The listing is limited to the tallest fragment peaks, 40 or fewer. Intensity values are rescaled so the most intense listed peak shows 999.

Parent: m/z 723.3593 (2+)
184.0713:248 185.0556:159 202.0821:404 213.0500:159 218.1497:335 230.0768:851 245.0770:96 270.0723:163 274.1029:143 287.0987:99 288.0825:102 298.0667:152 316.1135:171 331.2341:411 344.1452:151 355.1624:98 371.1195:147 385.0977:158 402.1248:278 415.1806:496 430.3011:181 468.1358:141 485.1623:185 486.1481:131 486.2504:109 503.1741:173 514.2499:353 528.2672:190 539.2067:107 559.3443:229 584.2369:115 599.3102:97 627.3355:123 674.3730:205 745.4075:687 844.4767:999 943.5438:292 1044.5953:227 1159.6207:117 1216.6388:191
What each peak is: 202.0821 a2, 213.0500 b2-NH3, 218.1497 y2, 230.0768 b2, 245.0770 int DE, 270.0723 b3-NH3, 274.1029 int GDT, 287.0987 b3, 288.0825 int DGD, 316.1135 int ADE, 331.2341 y3, 344.1452 int DEV, 385.0977 b4-NH3, 402.1248 b4, 415.1806 int VADE, 430.3011 y4, 485.1623 b5-H2O, 486.1481 b5-NH3, 503.1741 b5, 559.3443 y5, 674.3730 y6, 745.4075 y7, 844.4767 y8, 943.5438 y9, 1044.5953 y10, 1159.6207 y11, 1216.6388 y12
Sequence: NDGDTVVADEVIAK
Confidence: 99%
Modifications: none
Calculated mass: 1444.7046 Da
Error: -0.3 ppm
Share of listed intensity explained: 79%
Protein match: Dihydrolipoyllysine-residue succinyltransferase component of 2-oxoglutarate dehydrogenase complex (sucB, Q1LLP8)
Location: 63-76
Protein's organism: Cupriavidus metallidurans

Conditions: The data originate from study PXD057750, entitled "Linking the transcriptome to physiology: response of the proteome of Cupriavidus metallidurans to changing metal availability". This sample is of Cupriavidus metallidurans CH34 origin. Sample conditions: medium: Tris-buffered mineral salt medium with sodium gluconate. Protease for the digest: trypsin. The instrument in this experiment was Orbitrap Exploris 480; ions were fragmented by HCD.